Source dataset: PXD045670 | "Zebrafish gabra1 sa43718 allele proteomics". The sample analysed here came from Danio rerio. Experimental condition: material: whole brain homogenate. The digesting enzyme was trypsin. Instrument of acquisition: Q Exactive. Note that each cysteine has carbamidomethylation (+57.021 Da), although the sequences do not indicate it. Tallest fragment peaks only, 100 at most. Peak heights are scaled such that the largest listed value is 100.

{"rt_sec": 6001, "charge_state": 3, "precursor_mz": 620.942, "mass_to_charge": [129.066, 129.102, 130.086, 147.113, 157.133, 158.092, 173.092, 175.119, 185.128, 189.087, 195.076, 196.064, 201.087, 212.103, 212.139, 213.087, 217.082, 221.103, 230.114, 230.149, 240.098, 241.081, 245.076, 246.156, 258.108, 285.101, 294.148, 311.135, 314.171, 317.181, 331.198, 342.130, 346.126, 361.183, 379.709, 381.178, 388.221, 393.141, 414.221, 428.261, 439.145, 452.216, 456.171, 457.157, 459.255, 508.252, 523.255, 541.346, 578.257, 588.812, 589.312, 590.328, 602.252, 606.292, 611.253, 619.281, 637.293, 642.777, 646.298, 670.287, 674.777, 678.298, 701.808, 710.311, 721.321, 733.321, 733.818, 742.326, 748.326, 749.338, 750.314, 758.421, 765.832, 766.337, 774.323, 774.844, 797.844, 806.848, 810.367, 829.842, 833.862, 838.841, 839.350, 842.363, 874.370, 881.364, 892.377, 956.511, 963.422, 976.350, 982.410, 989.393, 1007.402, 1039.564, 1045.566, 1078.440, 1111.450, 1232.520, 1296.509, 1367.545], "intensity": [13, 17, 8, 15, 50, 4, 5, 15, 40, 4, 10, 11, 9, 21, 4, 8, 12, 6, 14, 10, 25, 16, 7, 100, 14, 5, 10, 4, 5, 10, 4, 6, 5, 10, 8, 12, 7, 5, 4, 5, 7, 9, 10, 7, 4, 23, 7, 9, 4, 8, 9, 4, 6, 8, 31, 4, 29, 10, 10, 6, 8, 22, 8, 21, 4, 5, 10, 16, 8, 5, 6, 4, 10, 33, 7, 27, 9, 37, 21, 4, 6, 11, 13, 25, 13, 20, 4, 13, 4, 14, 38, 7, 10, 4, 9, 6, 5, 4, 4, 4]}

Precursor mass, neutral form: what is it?
1859.804 Da, found by subtracting 1.00728 from the m/z and multiplying the difference by 3.

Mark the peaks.
129.102 (y1-18) | 130.086 (y1-17) | 147.113 (y1) | 157.133 (a2) | 185.128 (b2) | 230.149 (y2-64) | 294.148 (y2) | 314.171 (b3) | 317.181 (y3-64) | 381.178 (y3) | 388.221 (y4-64) | 452.216 (y4) | 459.255 (y5-64) | 523.255 (y5) | 606.292 (y6-64) | 642.777 (y11-64^2) | 670.287 (y6) | 674.777 (y11^2) | 721.321 (y7-64) | 742.326 (y13-64^2) | 774.323 (y13^2) | 806.848 (y14-64^2) | 829.842 (y14-18^2) | 838.841 (y14^2) | 839.350 (y14^2 13C) | 842.363 (y15-64^2) | 874.370 (y15^2)

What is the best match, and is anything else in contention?
LAEQAERYDDM[+15.9949]AASM[+15.9949]K
Certainty: secure

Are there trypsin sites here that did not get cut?
Missed after R7; count 1.

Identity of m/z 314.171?
mz=314.171; ion=b3; description=the first 3 residues (LAE), charge 1+

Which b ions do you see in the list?
b2 and b3.